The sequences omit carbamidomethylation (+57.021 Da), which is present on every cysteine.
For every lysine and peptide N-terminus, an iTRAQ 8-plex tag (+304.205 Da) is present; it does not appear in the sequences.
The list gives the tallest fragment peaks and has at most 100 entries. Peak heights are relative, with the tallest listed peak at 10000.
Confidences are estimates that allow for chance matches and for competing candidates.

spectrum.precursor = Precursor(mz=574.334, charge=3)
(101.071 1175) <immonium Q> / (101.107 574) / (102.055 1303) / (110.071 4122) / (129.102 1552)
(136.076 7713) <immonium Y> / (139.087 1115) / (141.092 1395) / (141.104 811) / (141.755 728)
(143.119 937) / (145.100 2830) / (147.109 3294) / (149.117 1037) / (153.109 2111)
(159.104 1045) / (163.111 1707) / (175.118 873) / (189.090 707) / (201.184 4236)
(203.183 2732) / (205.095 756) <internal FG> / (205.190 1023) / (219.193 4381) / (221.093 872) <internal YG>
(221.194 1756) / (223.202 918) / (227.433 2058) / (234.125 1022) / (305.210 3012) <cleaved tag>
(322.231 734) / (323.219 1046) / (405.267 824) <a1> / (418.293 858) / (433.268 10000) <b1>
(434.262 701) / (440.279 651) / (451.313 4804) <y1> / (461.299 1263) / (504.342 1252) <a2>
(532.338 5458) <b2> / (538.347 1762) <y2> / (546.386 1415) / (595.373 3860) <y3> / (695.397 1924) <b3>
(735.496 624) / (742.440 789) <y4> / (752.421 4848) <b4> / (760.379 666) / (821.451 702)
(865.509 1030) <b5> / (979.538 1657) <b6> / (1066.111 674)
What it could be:
- QVYGLNFGSK (very high)
Formula: C65[13C]14H125N19[15N]2O21
Monoisotopic mass: 1719.9769 Da
Bonds covered: 9 of 9
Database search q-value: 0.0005
Precursor neutral mass: 1719.980 Da

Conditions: Sample species: Capra hircus. Recorded for this sample: strain: Anhui white goat; material: ovary; itraq mix: prepubertal and pubertal ovaries. The sample was digested using trypsin. Mass spectrometer used: Q Exactive HF.